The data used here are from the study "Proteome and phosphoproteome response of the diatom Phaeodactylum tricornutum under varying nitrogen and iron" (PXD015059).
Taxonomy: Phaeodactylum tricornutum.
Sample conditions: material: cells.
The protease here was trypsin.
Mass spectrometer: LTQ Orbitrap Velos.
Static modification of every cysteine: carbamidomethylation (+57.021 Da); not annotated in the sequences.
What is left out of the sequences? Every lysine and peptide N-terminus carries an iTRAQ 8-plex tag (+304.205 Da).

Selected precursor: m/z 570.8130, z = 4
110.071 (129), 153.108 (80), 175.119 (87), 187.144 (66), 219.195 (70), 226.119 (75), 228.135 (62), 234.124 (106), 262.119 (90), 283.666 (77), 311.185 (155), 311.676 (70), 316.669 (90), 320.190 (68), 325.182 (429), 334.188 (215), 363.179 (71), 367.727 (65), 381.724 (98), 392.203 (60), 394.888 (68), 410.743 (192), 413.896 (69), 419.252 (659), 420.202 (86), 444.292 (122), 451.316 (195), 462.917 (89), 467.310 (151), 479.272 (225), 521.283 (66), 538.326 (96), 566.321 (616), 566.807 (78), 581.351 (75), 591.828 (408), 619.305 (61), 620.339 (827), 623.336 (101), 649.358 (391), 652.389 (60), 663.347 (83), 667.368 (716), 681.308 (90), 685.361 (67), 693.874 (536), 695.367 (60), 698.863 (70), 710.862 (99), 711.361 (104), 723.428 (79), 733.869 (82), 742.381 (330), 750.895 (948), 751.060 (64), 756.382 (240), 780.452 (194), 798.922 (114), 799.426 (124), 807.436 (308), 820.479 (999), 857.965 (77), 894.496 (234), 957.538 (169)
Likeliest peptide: NFTINFGPQHPAAHGVLR (confidence 0.99)
Molecular formula: C97[13C]7H158N31[15N]O26; Calculated monoisotopic mass: 2279.2230 Da; Precursor error: -0.1 ppm; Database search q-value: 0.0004; Species: Phaeodactylum tricornutum; Observed mass: 2279.223 Da
Peaks accounted for: 175.119 y1; 444.292 y4; 581.351 y5; 652.389 y6; 723.428 y7; 820.479 y8; 410.743 y8^2; 957.538 y9; 479.272 y9^2; 591.828 y11^2; 394.888 y11^3; 620.339 y12^2; 413.896 y12^3; 693.874 y13^2; 462.917 y13^3; 750.895 y14^2; 807.436 y15^2; 857.965 y16^2; 419.252 b1; 566.321 b2; 667.368 b3; 780.452 b4; 894.496 b5; 685.361 y13-17^2; 742.381 y14-17^2; 798.922 y15-17^2; 649.358 b3-18; 538.326 a2; 226.119 internal PQ; 228.135 internal IN; 234.124 internal NF-28; 262.119 internal NF; 363.179 internal PQH; 420.202 internal GPQH; 110.071 imm H; 799.426 y15-17^2+i